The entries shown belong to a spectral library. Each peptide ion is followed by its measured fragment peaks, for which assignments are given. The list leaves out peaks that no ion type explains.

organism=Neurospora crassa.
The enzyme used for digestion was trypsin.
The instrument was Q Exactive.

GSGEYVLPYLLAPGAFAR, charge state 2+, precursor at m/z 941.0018
peak 1288.741 19 [y12]
peak 1175.660 100 [y11]
peak 1078.606 7 [y10]
peak 802.457 15 [y8]
peak 689.374 16 [y7]
peak 688.328 4 [b7-H2O]
peak 618.339 21 [y6]
peak 601.312 8 [y6-NH3]
peak 593.255 4 [b6]
peak 575.247 8 [b6-H2O]
peak 565.264 5 [a6]
peak 494.188 7 [b5]
peak 487.290 4 [LPYL internal]
peak 476.179 6 [b5-H2O]
peak 437.167 4 [SGEY internal]
peak 350.136 12 [GEY internal]
peak 331.124 7 [b4]
peak 313.115 5 [b4-H2O]
peak 293.113 6 [EY internal]
peak 274.104 4 [SGE internal]
peak 263.140 7 [YV internal]
peak 261.124 9 [PY internal]
peak 235.145 7 [YV-CO internal]
peak 233.129 6 [PY-CO internal]
peak 226.119 7 [APG internal]
peak 187.072 9 [GE internal]
peak 184.074 45 [b3-H2O]
peak 175.120 17 [y1]
peak 169.097 7 [AP internal]
peak 158.093 4 [y1-NH3]
peak 136.076 28 [immonium Y]
peak 120.081 18 [immonium F]
peak 102.055 4 [immonium E]
Confidence: almost certain, 99%

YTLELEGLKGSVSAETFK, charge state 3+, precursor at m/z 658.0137
peak 1053.556 8 [y10]
peak 925.467 17 [y9]
peak 733.407 6 [y14++]
peak 682.348 7 [y6]
peak 524.270 5 [y4]
peak 395.231 11 [y3]
peak 344.182 5 [TLE internal]
peak 300.157 8 [LEG internal]
peak 294.181 13 [y2]
peak 265.119 12 [b2]
peak 247.108 14 [b2-H2O]
peak 237.123 32 [a2]
peak 147.113 25 [y1]
peak 136.076 100 [immonium Y]
peak 130.087 16 [y1-NH3]
peak 129.103 91 [y1-H2O]
peak 120.081 64 [immonium F]
peak 102.055 11 [immonium E]
Confidence: almost certain, 99%

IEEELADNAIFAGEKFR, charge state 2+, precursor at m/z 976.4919
peak 1451.751 8 [y13]
peak 1339.684 45 [y12 M+1]
peak 1338.680 36 [y12]
peak 1268.651 33 [y11 M+1]
peak 1267.645 30 [y11]
peak 1153.620 33 [y10 M+1]
peak 1152.619 31 [y10]
peak 1135.582 4 [y10-NH3]
peak 1038.579 21 [y9]
peak 967.540 34 [y8]
peak 854.455 71 [y7]
peak 707.385 34 [y6]
peak 690.359 3 [y6-NH3]
peak 636.349 30 [y5]
peak 501.219 26 [b4]
peak 483.208 9 [b4-H2O]
peak 473.225 8 [a4]
peak 450.281 21 [y3]
peak 388.136 28 [EEE internal]
peak 372.180 45 [b3]
peak 370.125 21 [EEE-H2O internal]
peak 354.168 24 [b3-H2O]
peak 322.189 16 [y2]
peak 314.171 4 [ELA internal]
peak 301.116 9 [ADN internal]
peak 300.157 7 [LAD internal]
peak 299.171 3 [NAI internal]
peak 259.093 52 [EE internal]
peak 243.134 100 [b2]
peak 241.082 32 [EE-H2O internal]
peak 231.098 10 [EE-CO internal]
peak 225.124 3 [b2-H2O]
peak 215.140 62 [a2]
peak 186.088 3 [NA internal]
peak 185.129 7 [LA internal]
peak 175.120 26 [y1]
peak 158.093 4 [y1-NH3]
peak 120.082 7 [immonium F]
peak 102.056 17 [immonium E]
Confidence: almost certain, 99%

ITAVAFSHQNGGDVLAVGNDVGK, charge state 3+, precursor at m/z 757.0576
peak 1298.597 16 [b13]
peak 975.489 11 [b20-NH3++]
peak 872.479 15 [y9]
peak 759.403 35 [y8]
peak 688.363 29 [y7]
peak 589.297 42 [y6]
peak 418.230 10 [y4]
peak 386.166 11 [VGND internal]
peak 303.203 24 [y3]
peak 287.100 11 [GND internal]
peak 286.178 13 [b3]
peak 268.166 36 [b3-H2O]
peak 215.140 24 [b2]
peak 204.135 23 [y2]
peak 197.129 40 [b2-H2O]
peak 187.145 35 [a2]
peak 147.113 28 [y1]
peak 130.087 16 [y1-NH3]
peak 129.103 100 [y1-H2O]
peak 120.082 18 [immonium F]
peak 110.072 18 [immonium H]
peak 101.072 26 [immonium Q]
Confidence: almost certain, 99%

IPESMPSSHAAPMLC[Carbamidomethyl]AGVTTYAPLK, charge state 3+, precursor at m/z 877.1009
peak 1521.794 16 [y14]
peak 1108.510 20 [b11]
peak 1020.578 27 [y10]
peak 949.539 43 [y9]
peak 793.449 33 [y7]
peak 692.400 15 [y6]
peak 554.760 28 [b11++]
peak 551.260 27 [PSSHAA internal]
peak 519.240 21 [b10++]
peak 483.722 18 [b9++]
peak 480.222 17 [PSSHA internal]
peak 445.178 16 [PESM internal]
peak 428.286 34 [y4]
peak 357.251 100 [y3]
peak 342.186 19 [PML internal]
peak 314.135 31 [PES internal]
peak 296.125 17 [PES-H2O internal]
peak 260.198 12 [y2]
peak 211.145 30 [b2]
peak 183.150 41 [a2]
peak 147.113 30 [y1]
peak 130.087 16 [y1-NH3]
peak 129.103 33 [y1-H2O]
peak 110.072 42 [immonium H]
Confidence: almost certain, 99%